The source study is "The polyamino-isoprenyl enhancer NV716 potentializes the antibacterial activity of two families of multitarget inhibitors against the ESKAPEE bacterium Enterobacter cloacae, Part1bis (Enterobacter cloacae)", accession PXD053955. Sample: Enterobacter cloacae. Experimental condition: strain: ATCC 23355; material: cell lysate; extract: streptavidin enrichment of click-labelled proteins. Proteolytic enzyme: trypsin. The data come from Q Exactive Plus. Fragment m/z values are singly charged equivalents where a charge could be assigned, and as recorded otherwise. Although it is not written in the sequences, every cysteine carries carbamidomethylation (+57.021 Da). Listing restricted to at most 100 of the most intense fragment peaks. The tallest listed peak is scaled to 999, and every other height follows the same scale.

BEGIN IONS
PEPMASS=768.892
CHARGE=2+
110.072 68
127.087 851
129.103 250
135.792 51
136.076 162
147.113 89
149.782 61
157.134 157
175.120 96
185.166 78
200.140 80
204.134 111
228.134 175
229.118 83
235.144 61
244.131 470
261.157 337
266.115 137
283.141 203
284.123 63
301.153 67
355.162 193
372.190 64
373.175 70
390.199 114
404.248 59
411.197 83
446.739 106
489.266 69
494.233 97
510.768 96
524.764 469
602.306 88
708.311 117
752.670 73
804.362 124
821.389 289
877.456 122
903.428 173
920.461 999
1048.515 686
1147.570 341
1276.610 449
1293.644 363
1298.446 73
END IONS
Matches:
- GNPSHTNLVQVEK(carb)A: 40%
Explained peaks:
- 110.072: immonium H
- 200.140: int(NL-28)
- 228.134: int(NL)
- 229.118: int(VE)
- 244.131: y_2-17
- 261.157: y_2
- 372.190: y_3-18
- 373.175: y_3-17
- 390.199: y_3
- 411.197: b_8^2
- 489.266: y_4
- 524.764: b_10^2
- 708.311: b_7
- 804.362: b_8-17
- 821.389: b_8
- 903.428: b_9-17
- 920.461: b_9
- 1048.515: b_10
- 1147.570: b_11
- 1276.610: b_12